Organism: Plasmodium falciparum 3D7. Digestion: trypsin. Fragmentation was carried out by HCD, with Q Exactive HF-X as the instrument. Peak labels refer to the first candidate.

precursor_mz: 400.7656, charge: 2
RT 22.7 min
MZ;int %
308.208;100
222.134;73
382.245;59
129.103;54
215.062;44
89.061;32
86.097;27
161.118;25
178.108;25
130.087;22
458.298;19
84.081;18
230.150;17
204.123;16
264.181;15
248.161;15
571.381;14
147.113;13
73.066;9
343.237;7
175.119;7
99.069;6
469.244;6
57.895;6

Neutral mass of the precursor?
The calculation (m/z − 1.00728) × 2 returns 799.517 Da.

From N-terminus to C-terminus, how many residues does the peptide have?
Peptide length = 7 residues.

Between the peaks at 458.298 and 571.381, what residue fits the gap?
The gap equals 113.083 and corresponds to leucine or isoleucine (L/I), which has a residue mass of 113.084.

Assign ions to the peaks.
147.113 [y1+ +K] | 248.161 [y2+ +T] | 458.298 [y4+ +PI] | 571.381 [y5+ +I] | 230.150 [b2+ +TK] | 343.237 [b3+ +I] | 129.103 [y1-H2O+] | 130.087 [y1-NH3+] | 84.081 [imm. K-NH3] | 86.097 [imm. L/I]

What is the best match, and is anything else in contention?
TKIPITK
Match confidence: highly likely
Could also be: none close

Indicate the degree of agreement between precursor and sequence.
Since the calculated m/z is 400.7656, the error works out to -0.1 ppm.

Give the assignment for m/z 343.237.
The ion at m/z 343.237 is b3+, corresponding to the first 3 residues (TKI), charge 1+.

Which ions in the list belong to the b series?
b2 and b3.

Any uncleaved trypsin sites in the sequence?
The count is 1, after K2.